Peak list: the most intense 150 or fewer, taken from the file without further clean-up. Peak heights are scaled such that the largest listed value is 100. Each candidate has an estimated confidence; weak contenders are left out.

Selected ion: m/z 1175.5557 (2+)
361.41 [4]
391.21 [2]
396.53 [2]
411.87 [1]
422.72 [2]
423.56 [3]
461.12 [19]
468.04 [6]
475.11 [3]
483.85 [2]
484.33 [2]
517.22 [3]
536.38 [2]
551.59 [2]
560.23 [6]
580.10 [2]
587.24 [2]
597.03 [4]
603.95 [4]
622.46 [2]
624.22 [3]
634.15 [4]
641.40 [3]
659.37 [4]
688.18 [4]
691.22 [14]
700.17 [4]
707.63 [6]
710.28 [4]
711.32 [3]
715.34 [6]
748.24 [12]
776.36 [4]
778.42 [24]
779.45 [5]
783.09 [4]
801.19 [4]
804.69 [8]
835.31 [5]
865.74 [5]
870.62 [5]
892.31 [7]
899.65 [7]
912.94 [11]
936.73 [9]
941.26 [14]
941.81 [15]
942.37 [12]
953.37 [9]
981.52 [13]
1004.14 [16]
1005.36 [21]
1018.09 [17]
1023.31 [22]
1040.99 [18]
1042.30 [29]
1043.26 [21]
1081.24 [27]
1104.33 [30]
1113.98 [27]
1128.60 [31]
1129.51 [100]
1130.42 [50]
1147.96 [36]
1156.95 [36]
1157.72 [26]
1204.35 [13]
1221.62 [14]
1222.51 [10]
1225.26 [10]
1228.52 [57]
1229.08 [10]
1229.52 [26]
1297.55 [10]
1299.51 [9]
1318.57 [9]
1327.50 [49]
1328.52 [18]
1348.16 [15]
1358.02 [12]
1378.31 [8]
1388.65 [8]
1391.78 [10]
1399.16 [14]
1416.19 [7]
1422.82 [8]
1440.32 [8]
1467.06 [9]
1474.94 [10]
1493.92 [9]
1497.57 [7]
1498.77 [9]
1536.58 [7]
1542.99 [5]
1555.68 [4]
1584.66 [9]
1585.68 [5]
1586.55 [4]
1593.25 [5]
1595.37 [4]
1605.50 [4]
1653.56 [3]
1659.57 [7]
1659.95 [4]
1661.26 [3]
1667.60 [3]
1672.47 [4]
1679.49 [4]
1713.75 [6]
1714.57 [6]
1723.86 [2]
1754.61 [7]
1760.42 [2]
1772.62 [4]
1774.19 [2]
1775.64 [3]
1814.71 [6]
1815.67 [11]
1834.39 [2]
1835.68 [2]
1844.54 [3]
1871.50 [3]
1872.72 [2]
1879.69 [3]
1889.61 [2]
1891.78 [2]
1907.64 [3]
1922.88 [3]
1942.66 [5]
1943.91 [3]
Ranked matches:
1) EMFQTESGLVVSTYSMVANTR 99%
Molecular formula: C100H160N26O35S2; Bond coverage: 13 of 20; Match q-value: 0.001; Taxon: Saccharomyces cerevisiae; Order taken from the database: E1-Q4, G8-L9, A18-R21
Peak identities:
461.12: y4
560.23: y5
691.22: y6
778.42: y7
941.26: y8
1042.30: y9
1129.51: y10
1228.52: y11
1327.50: y12
1497.57: y14
1584.66: y15
1713.75: y16
1814.71: y17
1023.31: b9
1221.62: b11
1659.57: b15
748.24: b6-H2O
835.31: b7-H2O
892.31: b8-H2O
1005.36: b9-H2O
1104.33: b10-H2O
1204.35: b11-NH3
1555.68: b14-NH3
1772.62: b16-H2O
779.45: y7 M+1
1043.26: y9 M+1
1130.42: y10 M+1
1222.51: b11 M+1
1328.52: y12 M+1
1585.68: y15 M+1
1714.57: y16 M+1

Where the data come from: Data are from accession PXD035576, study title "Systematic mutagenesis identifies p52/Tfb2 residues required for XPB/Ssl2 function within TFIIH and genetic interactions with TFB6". Organism of origin: Saccharomyces cerevisiae. Experimental condition: material: Rad3-protein A immunoprecipitate (TFIIH) from whole-cell extract; medium: CSM minus leucine; extract: IgG pull-down, TEV elution, trypsin digest. The peptides result from digestion with trypsin. The mass spectrometer used for acquisition was Orbitrap Eclipse. The fragment scans are low resolution (about ±0.5 m/z).